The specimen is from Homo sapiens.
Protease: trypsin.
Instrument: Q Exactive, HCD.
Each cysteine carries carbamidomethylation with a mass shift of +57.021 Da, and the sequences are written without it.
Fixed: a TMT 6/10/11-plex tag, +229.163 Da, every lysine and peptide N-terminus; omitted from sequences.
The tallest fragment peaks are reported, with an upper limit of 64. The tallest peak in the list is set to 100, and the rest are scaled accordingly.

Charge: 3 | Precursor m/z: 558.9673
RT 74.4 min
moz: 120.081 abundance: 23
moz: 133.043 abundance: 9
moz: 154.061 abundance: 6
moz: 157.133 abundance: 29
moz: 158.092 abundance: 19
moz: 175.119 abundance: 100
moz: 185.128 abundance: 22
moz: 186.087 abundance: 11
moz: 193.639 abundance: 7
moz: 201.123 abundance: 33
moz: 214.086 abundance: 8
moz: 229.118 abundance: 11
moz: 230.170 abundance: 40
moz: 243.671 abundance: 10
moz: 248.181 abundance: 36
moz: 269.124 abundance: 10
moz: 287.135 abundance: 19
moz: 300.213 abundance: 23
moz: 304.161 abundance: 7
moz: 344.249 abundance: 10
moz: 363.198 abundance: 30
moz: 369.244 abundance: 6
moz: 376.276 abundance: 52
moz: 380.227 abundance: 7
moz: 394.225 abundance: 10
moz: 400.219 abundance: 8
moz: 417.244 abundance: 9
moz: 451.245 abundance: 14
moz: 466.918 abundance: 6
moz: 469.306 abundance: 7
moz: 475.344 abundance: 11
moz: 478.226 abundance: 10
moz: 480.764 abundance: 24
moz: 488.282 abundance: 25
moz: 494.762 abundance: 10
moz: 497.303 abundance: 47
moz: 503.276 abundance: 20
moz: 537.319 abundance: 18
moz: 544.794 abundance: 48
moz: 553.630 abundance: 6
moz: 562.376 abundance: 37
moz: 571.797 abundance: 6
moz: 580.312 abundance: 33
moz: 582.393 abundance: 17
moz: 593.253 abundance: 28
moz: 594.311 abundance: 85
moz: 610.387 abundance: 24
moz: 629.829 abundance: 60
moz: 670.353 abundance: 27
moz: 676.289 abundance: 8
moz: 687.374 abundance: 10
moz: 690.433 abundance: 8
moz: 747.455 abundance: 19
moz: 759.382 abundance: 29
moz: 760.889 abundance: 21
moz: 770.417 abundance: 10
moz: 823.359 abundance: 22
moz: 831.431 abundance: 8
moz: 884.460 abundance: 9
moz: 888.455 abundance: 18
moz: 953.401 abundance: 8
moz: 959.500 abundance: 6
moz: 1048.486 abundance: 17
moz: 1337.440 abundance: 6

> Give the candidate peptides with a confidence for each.
RQLCGGSQAAIER - 0.99

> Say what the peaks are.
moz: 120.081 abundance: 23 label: unassigned
moz: 133.043 abundance: 9 label: Imm-C(cam)
moz: 154.061 abundance: 6 label: unassigned
moz: 157.133 abundance: 29 label: internal-AI-28
moz: 158.092 abundance: 19 label: y(1)-17
moz: 175.119 abundance: 100 label: y(1)
moz: 185.128 abundance: 22 label: internal-AI
moz: 186.087 abundance: 11 label: unassigned
moz: 193.639 abundance: 7 label: b(1)^2
moz: 201.123 abundance: 33 label: unassigned
moz: 214.086 abundance: 8 label: unassigned
moz: 229.118 abundance: 11 label: unassigned
moz: 230.170 abundance: 40 label: whole tag
moz: 243.671 abundance: 10 label: unassigned
moz: 248.181 abundance: 36 label: unassigned
moz: 269.124 abundance: 10 label: unassigned
moz: 287.135 abundance: 19 label: y(2)-17
moz: 300.213 abundance: 23 label: unassigned
moz: 304.161 abundance: 7 label: y(2)
moz: 344.249 abundance: 10 label: unassigned
moz: 363.198 abundance: 30 label: unassigned
moz: 369.244 abundance: 6 label: unassigned
moz: 376.276 abundance: 52 label: unassigned
moz: 380.227 abundance: 7 label: unassigned
moz: 394.225 abundance: 10 label: b(4)^2
moz: 400.219 abundance: 8 label: y(3)-17
moz: 417.244 abundance: 9 label: y(3)
moz: 451.245 abundance: 14 label: b(6)^2
moz: 466.918 abundance: 6 label: unassigned
moz: 469.306 abundance: 7 label: unassigned
moz: 475.344 abundance: 11 label: unassigned
moz: 478.226 abundance: 10 label: unassigned
moz: 480.764 abundance: 24 label: unassigned
moz: 488.282 abundance: 25 label: y(4)
moz: 494.762 abundance: 10 label: b(7)^2
moz: 497.303 abundance: 47 label: b(2)-17
moz: 503.276 abundance: 20 label: unassigned
moz: 537.319 abundance: 18 label: unassigned
moz: 544.794 abundance: 48 label: unassigned
moz: 553.630 abundance: 6 label: unassigned
moz: 562.376 abundance: 37 label: unassigned
moz: 571.797 abundance: 6 label: unassigned
moz: 580.312 abundance: 33 label: unassigned
moz: 582.393 abundance: 17 label: unassigned
moz: 593.253 abundance: 28 label: unassigned
moz: 594.311 abundance: 85 label: b(9)^2
moz: 610.387 abundance: 24 label: b(3)-17
moz: 629.829 abundance: 60 label: b(10)^2
moz: 670.353 abundance: 27 label: y(6)-17
moz: 676.289 abundance: 8 label: unassigned
moz: 687.374 abundance: 10 label: y(6)
moz: 690.433 abundance: 8 label: unassigned
moz: 747.455 abundance: 19 label: unassigned
moz: 759.382 abundance: 29 label: unassigned
moz: 760.889 abundance: 21 label: unassigned
moz: 770.417 abundance: 10 label: b(4)-17
moz: 823.359 abundance: 22 label: unassigned
moz: 831.431 abundance: 8 label: y(8)
moz: 884.460 abundance: 9 label: b(6)-17
moz: 888.455 abundance: 18 label: y(9)
moz: 953.401 abundance: 8 label: unassigned
moz: 959.500 abundance: 6 label: unassigned
moz: 1048.486 abundance: 17 label: y(10)
moz: 1337.440 abundance: 6 label: unassigned

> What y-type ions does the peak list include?
y1, y2, y3, y4, y6, y8, y9 and y10.

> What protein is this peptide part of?
Ran-binding protein 9 (RANBP9, Q96S59), residues 607 to 619.